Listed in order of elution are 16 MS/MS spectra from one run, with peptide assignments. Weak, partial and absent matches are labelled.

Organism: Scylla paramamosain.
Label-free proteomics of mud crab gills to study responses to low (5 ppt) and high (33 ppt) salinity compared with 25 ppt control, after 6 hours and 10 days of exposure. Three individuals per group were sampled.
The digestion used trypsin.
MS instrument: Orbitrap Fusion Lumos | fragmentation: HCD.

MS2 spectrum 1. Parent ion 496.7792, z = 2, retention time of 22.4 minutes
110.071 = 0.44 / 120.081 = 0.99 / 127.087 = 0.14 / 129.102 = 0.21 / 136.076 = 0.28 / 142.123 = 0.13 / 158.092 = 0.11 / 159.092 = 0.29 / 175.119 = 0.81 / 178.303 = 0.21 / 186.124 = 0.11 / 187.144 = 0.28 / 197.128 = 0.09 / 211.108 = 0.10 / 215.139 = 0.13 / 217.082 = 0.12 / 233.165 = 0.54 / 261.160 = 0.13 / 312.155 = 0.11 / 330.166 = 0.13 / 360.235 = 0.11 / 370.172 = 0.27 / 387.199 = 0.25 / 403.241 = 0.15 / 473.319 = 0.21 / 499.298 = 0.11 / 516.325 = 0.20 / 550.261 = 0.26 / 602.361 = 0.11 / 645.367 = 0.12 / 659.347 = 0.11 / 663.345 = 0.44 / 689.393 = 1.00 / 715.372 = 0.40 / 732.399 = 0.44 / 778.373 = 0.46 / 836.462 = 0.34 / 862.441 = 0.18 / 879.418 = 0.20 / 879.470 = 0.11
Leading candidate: IFSEIGK[Carbamyl]R [85%]
Mods: carbamylation on K7 | Intensity explained: 42% | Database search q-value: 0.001
Explained peaks:
- y1, 175.119
- y3, 403.241
- y4, 516.325
- y5, 645.367
- y6, 732.399
- y7, 879.470
- b2, 261.160
- y1-NH3, 158.092
- y4-NH3, 499.298
- y6-NH3, 715.372
- y7-NH3, 862.441
- a2, 233.165
- int(SEI-H2O), 312.155
- int(SEI), 330.166
- imm. F, 120.081

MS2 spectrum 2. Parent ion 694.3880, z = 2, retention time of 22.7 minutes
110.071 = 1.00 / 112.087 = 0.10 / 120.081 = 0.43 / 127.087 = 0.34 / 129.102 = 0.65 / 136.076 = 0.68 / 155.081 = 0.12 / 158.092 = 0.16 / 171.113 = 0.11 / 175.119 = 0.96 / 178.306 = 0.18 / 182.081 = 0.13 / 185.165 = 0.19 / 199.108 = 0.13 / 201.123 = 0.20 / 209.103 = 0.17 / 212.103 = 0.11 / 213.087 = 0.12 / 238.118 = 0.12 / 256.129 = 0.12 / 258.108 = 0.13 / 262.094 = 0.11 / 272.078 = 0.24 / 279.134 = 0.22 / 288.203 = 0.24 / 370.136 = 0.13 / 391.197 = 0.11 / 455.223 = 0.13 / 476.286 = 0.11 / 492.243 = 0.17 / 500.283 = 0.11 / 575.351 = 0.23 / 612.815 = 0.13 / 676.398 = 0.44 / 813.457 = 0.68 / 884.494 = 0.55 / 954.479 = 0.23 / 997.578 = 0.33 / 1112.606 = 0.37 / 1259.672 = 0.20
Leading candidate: KFDLAHTSVLTR [99%]
Mods: none | Intensity explained: 53% | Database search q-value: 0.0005 | Species: Scylla paramamosain | Peptide ends: one end was not made by the enzyme
Explained peaks:
- y1, 175.119
- y5, 575.351
- y6, 676.398
- y7, 813.457
- y8, 884.494
- y9, 997.578
- y11, 1259.672
- b3, 391.197
- b10, 1112.606
- y1-NH3, 158.092
- int(AH), 209.103
- imm. H, 110.071
- imm. R-NH3, 112.087
- imm. F, 120.081

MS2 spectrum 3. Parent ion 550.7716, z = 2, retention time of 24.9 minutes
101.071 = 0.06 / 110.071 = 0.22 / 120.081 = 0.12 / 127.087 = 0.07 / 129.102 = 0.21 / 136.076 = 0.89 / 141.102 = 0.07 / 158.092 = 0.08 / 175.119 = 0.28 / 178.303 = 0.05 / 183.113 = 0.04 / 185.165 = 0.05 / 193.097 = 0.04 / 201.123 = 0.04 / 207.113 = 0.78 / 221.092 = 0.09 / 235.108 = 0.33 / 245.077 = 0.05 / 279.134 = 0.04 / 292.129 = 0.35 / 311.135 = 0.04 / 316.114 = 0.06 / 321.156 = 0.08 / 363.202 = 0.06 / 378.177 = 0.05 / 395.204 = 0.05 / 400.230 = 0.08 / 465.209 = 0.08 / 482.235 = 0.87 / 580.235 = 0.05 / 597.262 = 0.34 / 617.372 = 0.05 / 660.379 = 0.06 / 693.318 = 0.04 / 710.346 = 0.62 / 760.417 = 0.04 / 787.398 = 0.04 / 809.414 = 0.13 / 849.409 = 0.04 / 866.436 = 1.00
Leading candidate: AYGVLDSGYR [99%]
Mods: none | Intensity explained: 81% | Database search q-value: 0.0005 | Species: Scylla paramamosain | Peptide ends: one end was not made by the enzyme
Explained peaks:
- y1, 175.119
- y3, 395.204
- y4, 482.235
- y5, 597.262
- y6, 710.346
- y7, 809.414
- y8, 866.436
- b2, 235.108
- b3, 292.129
- y1-NH3, 158.092
- y2-NH3, 321.156
- y3-NH3, 378.177
- y4-NH3, 465.209
- y5-NH3, 580.235
- y6-NH3, 693.318
- y8-NH3, 849.409
- a2, 207.113
- int(YG-CO), 193.097
- int(YG), 221.092
- imm. Y, 136.076

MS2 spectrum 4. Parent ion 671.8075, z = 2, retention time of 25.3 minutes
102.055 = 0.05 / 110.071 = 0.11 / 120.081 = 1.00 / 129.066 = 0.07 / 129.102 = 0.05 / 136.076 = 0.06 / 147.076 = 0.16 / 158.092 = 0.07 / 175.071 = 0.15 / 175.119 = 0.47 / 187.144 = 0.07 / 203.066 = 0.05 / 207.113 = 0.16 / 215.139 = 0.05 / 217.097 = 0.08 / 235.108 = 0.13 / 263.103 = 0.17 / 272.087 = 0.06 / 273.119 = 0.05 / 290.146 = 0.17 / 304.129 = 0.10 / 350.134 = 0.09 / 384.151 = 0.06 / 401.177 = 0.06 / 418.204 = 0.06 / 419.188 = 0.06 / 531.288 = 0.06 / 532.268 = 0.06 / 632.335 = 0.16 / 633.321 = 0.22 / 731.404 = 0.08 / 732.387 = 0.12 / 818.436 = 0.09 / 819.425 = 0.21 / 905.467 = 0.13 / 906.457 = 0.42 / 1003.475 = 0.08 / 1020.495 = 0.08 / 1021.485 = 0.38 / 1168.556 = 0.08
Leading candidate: SSFDSSVTIQ[Deamidated]DR [80%]
Explained peaks:
- y1, 175.119
- y2, 290.146
- y3, 419.188
- y4, 532.268
- y5, 633.321
- y6, 732.387
- y7, 819.425
- y8, 906.457
- y9, 1021.485
- y10, 1168.556
- b2, 175.071
- y1-NH3, 158.092
- y2-NH3, 273.119
- y3-H2O, 401.177
- y9-H2O, 1003.475
- b3-H2O, 304.129
- a2, 147.076
- int(TI-CO), 187.144
- int(DS), 203.066
- int(SF-CO), 207.113
- int(TI), 215.139
- int(SF-H2O), 217.097
- int(SF), 235.108
- int(FD), 263.103
- int(SFD), 350.134
- imm. F, 120.081

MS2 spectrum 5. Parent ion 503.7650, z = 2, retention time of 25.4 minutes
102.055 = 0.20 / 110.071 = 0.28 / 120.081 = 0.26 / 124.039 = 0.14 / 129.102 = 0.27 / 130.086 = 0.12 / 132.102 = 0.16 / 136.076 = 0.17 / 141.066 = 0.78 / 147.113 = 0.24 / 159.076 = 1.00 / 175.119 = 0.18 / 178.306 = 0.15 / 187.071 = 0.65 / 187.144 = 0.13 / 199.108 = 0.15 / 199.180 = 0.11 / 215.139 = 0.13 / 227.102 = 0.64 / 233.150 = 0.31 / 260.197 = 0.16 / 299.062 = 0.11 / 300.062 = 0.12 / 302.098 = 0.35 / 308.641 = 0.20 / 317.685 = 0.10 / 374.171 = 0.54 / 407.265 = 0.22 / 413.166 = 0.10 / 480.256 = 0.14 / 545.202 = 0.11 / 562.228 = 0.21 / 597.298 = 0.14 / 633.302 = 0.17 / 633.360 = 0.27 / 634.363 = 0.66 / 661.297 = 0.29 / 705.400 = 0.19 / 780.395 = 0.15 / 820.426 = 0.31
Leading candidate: KGDM[Oxidation]NVITL [85%]
Mods: oxidation on M4 | Intensity explained: 14% | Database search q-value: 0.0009 | Species: Scylla paramamosain | Peptide ends: one end was not made by the enzyme
Explained peaks:
- y1, 132.102
- y2, 233.150
- b5, 562.228
- b6, 661.297
- y2-H2O, 215.139
- b5-NH3, 545.202
- b6-CH4SO, 597.298
- a6, 633.302

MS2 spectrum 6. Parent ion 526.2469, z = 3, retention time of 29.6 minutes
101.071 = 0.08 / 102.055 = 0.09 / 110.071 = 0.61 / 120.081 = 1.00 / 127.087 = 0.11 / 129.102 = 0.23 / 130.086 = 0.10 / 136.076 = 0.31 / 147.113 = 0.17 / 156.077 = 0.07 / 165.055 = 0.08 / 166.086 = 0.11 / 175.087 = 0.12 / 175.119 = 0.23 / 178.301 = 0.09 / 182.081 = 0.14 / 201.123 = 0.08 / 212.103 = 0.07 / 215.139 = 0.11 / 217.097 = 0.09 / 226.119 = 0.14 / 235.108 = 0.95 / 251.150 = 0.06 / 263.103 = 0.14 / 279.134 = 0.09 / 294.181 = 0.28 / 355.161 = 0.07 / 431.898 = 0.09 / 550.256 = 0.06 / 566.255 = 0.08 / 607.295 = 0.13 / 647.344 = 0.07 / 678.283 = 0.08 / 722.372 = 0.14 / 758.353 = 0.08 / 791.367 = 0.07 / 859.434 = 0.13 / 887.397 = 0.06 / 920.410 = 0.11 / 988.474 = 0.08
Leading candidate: DFTPQEHGELEFK [99%]
Mods: none | Intensity explained: 67% | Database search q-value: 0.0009 | Species: Scylla paramamosain | Peptide ends: one end was not made by the enzyme
Explained peaks:
- y1, 147.113
- y2, 294.181
- y6, 722.372
- y7, 859.434
- y8, 988.474
- y10(2+), 607.295
- b2, 263.103
- y1-H2O, 129.102
- y1-NH3, 130.086
- y5-H2O, 647.344
- y9-NH3(2+), 550.256
- a2, 235.108
- int(PQ), 226.119
- int(PQE), 355.161
- int(PQEHGE), 678.283
- imm. Q, 101.071
- imm. E, 102.055
- imm. H, 110.071
- imm. F, 120.081

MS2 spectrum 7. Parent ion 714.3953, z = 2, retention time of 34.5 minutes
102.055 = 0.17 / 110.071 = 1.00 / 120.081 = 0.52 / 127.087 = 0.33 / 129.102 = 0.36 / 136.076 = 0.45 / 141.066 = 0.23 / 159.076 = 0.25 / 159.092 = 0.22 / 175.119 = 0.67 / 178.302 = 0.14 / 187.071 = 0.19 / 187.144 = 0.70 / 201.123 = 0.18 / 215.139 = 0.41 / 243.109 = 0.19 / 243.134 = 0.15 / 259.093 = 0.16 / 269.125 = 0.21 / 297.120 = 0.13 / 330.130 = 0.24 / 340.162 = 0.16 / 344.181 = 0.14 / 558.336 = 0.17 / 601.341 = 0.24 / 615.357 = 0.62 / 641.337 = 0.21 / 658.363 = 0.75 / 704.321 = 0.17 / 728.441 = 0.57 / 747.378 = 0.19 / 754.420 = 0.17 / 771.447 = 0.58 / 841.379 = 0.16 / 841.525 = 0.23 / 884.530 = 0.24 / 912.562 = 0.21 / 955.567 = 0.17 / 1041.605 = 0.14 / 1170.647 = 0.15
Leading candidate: TLEEAIIGPTK[Carbamyl]GR [85%]
Mods: carbamylation on K11 | Intensity explained: 39% | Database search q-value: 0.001 | Species: Scylla paramamosain
Explained peaks:
- y1, 175.119
- y5, 601.341
- y6, 658.363
- y7, 771.447
- y8, 884.530
- y9, 955.567
- b2, 215.139
- b3, 344.181
- y6-NH3, 641.337
- y7-NH3, 754.420
- a2, 187.144
- int(EEA), 330.130
- imm. E, 102.055

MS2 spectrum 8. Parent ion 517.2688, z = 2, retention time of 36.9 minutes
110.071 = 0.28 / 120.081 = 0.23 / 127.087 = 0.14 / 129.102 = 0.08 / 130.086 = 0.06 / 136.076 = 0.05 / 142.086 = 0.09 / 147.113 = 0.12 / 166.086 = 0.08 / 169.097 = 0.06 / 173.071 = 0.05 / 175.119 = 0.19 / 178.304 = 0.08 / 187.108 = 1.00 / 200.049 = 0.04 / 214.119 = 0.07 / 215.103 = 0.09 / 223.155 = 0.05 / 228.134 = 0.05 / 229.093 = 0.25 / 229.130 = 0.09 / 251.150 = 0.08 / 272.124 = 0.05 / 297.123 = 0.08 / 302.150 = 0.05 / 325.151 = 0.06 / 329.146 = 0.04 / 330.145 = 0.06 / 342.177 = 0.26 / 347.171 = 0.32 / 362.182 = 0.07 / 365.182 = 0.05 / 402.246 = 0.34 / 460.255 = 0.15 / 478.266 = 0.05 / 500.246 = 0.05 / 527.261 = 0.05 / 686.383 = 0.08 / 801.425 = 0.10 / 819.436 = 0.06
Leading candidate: DVNNILW[Dioxidation]K [75%]
Explained peaks:
- y1, 147.113
- y2, 365.182
- y3, 478.266
- y6, 819.436
- b2, 215.103
- b3, 329.146
- y1-H2O, 129.102
- y1-NH3, 130.086
- y2-H2O, 347.171
- y3-H2O, 460.255
- a2, 187.108
- int(NNI), 342.177

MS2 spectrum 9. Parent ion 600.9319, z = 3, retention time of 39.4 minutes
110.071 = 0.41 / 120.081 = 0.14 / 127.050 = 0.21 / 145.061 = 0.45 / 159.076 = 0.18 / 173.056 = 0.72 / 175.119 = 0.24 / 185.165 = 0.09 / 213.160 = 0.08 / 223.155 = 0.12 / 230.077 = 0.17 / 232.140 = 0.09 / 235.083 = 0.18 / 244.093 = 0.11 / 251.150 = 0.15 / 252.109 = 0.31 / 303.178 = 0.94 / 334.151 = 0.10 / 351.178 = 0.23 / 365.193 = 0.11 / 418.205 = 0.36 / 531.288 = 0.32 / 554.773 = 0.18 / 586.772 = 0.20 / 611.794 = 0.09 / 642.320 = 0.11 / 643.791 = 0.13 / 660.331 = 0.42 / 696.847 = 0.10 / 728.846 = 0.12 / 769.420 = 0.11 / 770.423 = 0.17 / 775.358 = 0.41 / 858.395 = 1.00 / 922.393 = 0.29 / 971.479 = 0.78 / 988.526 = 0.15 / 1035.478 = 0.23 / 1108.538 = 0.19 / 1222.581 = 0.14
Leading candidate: DGGN[Deamidated]AVNHLM[Oxidation]DELDAGR [98%]
Mods: deamidation on N4 and oxidation on M10 | Intensity explained: 86% | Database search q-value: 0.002
Explained peaks:
- y1, 175.119
- y2, 232.140
- y3, 303.178
- y4, 418.205
- y5, 531.288
- y6, 660.331
- y7, 775.358
- y8, 922.393
- y9, 1035.478
- y10(2+), 586.772
- y11(2+), 643.791
- y13(2+), 728.846
- b2, 173.056
- b3, 230.077
- y6-H2O, 642.320
- y8-CH4SO, 858.395
- y9-CH4SO, 971.479
- y10-CH4SO, 1108.538
- y10-CH4SO(2+), 554.773
- y11-CH4SO, 1222.581
- y11-CH4SO(2+), 611.794
- y13-CH4SO(2+), 696.847
- a2, 145.061
- int(HL-CO), 223.155
- int(GN[Deamidated]A), 244.093
- int(HL), 251.150
- int(NH), 252.109
- int(VNH), 351.178
- int(NHL), 365.193
- imm. H, 110.071

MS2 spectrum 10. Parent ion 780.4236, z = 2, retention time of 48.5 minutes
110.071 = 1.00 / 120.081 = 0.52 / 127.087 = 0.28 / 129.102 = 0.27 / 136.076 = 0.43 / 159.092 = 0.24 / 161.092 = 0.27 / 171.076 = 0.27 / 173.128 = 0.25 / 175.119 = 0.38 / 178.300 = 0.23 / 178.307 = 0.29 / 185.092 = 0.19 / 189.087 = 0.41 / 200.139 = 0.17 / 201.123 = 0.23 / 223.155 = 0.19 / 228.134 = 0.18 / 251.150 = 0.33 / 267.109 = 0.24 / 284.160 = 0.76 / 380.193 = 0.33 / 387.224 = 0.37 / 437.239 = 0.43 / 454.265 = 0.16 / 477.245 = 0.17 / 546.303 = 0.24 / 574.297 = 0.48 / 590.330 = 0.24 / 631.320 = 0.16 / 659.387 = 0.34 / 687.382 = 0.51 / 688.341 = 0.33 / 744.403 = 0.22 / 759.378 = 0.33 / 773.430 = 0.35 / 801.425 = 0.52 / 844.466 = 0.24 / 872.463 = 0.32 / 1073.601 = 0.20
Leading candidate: TSLAGGPPLEHLPSAL [60%]
Explained peaks:
- y4, 387.224
- y10, 1073.601
- b2, 189.087
- b2-H2O, 171.076
- b3-H2O, 284.160
- a2, 161.092
- int(LEH), 380.193
- int(PPLE), 437.239
- int(PLEH), 477.245
- int(PPLEH), 574.297
- int(PLEHL), 590.330
- int(PPLEHL), 687.382
- imm. H, 110.071

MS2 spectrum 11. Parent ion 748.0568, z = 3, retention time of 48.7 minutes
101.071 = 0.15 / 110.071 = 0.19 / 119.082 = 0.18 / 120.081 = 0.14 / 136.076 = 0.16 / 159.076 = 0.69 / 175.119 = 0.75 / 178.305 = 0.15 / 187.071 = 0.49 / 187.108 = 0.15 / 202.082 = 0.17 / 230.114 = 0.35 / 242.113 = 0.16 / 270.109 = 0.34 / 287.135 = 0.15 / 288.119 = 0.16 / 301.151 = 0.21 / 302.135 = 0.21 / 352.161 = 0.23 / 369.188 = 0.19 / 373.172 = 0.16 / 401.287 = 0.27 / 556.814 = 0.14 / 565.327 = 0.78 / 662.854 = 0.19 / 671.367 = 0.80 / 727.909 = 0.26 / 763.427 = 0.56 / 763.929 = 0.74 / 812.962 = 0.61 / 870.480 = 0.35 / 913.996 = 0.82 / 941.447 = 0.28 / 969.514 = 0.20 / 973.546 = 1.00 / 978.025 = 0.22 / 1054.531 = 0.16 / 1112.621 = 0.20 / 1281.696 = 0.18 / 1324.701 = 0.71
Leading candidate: DATQSN[Deamidated]VAIPDRPAFQELIR [99%]
Mods: deamidation on N6 | Intensity explained: 84% | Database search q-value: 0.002
Explained peaks:
- y1, 175.119
- y3, 401.287
- y8, 973.546
- y9(2+), 565.327
- y11(2+), 671.367
- y12(2+), 727.909
- y13(2+), 763.427
- y14(2+), 812.962
- y15(2+), 870.480
- y16(2+), 913.996
- y17(2+), 978.025
- b2, 187.071
- b3, 288.119
- y9-NH3, 1112.621
- y9-NH3(2+), 556.814
- y11-NH3, 1324.701
- y11-NH3(2+), 662.854
- y17-NH3(2+), 969.514
- b3-H2O, 270.109
- a2, 159.076
- int(TQ), 230.114
- int(ATQ), 301.151
- int(SN[Deamidated]V), 302.135
- int(PDR), 369.188
- int(SN[Deamidated]VA), 373.172
- imm. Q, 101.071
- imm. F, 120.081
- y13(2+) 13C, 763.929

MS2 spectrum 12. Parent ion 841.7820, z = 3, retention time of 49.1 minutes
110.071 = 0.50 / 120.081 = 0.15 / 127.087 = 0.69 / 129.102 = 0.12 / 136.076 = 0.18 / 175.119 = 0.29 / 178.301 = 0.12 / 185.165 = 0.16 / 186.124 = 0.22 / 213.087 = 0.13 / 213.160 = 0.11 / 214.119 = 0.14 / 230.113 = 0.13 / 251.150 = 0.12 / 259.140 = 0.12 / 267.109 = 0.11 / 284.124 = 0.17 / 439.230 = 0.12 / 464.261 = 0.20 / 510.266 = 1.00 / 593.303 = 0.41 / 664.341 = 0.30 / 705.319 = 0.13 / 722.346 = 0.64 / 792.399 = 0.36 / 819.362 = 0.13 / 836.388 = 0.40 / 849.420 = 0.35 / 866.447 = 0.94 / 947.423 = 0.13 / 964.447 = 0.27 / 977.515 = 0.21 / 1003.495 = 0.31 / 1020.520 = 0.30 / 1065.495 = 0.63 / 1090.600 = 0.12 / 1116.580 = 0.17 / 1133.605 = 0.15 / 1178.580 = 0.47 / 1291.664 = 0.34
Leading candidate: unidentified

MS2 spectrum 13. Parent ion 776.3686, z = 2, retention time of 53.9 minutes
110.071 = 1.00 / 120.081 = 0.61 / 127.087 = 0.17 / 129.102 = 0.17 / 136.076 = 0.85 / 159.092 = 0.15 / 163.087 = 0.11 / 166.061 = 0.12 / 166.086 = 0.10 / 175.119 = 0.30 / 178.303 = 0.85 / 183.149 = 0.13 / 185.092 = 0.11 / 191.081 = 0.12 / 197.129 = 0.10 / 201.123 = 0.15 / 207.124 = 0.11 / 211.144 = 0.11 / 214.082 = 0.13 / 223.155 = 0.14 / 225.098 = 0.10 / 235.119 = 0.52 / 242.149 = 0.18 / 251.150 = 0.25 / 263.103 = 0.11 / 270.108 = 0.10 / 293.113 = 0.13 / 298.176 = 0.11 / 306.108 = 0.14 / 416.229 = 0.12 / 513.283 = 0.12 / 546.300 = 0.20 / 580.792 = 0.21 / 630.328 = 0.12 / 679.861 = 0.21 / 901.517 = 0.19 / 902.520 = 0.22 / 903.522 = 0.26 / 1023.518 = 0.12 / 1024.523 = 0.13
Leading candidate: no reliable match

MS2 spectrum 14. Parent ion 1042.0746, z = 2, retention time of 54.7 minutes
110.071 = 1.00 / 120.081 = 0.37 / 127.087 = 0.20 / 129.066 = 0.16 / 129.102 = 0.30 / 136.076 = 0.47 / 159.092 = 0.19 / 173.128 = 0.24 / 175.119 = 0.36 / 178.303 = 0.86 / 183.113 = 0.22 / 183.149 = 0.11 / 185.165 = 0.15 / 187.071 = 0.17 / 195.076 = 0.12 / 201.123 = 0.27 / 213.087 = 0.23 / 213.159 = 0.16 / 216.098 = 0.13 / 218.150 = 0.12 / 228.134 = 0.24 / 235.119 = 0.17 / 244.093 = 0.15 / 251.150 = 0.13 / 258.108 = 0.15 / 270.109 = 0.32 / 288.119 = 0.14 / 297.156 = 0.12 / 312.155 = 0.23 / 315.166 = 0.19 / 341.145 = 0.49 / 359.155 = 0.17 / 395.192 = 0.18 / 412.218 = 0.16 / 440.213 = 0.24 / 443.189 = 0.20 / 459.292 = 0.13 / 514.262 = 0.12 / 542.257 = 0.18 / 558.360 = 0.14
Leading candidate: AGETVLVN[Deamidated]GAAGAVGSAVVQIAK [70%]
Explained peaks:
- y2, 218.150
- y4, 459.292
- y5, 558.360
- b2, 129.066
- b3, 258.108
- b4, 359.155
- y1-H2O, 129.102
- y2-NH3, 201.123
- b4-H2O, 341.145
- b5-H2O, 440.213

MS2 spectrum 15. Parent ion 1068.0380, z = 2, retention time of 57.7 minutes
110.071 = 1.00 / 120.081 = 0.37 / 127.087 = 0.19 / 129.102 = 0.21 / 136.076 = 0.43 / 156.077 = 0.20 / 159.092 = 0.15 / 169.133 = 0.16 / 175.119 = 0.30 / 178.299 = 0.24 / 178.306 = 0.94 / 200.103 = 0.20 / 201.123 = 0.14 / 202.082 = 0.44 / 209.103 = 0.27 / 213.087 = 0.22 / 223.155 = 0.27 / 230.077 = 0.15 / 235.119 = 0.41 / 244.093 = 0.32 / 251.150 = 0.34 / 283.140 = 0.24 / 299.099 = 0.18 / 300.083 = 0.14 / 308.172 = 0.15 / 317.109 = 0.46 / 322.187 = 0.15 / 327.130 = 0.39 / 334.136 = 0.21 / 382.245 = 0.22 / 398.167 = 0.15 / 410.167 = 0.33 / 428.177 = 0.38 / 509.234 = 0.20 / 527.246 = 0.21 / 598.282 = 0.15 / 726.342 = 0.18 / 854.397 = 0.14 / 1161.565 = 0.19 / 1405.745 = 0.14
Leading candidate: SNDQATLPDNTVAQQVAHLL [35%]
Explained peaks:
- y3, 382.245
- y13, 1405.745
- b2, 202.082
- b3, 317.109
- b3-H2O, 299.099
- b3-NH3, 300.083
- int(VAH), 308.172
- int(AHL), 322.187
- int(PDN), 327.130
- int(PDNT), 428.177
- int(PDNTV), 527.246
- int(PDNTVA), 598.282
- imm. H, 110.071

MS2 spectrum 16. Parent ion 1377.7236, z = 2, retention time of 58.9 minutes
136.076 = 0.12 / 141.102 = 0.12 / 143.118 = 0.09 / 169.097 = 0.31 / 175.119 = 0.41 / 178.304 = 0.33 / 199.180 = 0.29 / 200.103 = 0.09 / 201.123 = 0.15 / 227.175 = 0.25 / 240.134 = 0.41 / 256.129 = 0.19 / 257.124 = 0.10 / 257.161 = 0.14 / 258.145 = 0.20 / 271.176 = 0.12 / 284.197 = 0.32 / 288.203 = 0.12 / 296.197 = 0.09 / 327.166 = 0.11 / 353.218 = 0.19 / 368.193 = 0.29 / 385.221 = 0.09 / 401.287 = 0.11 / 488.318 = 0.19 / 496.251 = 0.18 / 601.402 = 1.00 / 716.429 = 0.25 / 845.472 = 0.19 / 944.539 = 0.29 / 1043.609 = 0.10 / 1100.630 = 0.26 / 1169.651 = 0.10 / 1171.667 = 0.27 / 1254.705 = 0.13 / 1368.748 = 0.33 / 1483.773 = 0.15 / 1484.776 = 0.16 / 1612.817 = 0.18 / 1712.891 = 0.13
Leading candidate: LLGLSPAAQQVEDN[Deamidated]MAGVLEDLSIIR as its M+1 isotope [50%] or LLGLSPAAQ[Deamidated]QVEDNMAGVLEDLSIIR as its M+1 isotope [20%] or LLGLSPAAQQ[Deamidated]VEDNMAGVLEDLSIIR as its M+1 isotope [15%]
Explained peaks (top candidate):
- y1, 175.119
- y2, 288.203
- y3, 401.287
- y4, 488.318
- y5, 601.402
- y6, 716.429
- y7, 845.472
- b2, 227.175
- b3, 284.197
- y2-NH3, 271.176
- a2, 199.180
- int(PAA), 240.134
- int(SPA), 256.129
- int(GLS), 258.145
- int(SPAA), 327.166
- int(PAAQ), 368.193
- int(PAAQQ), 496.251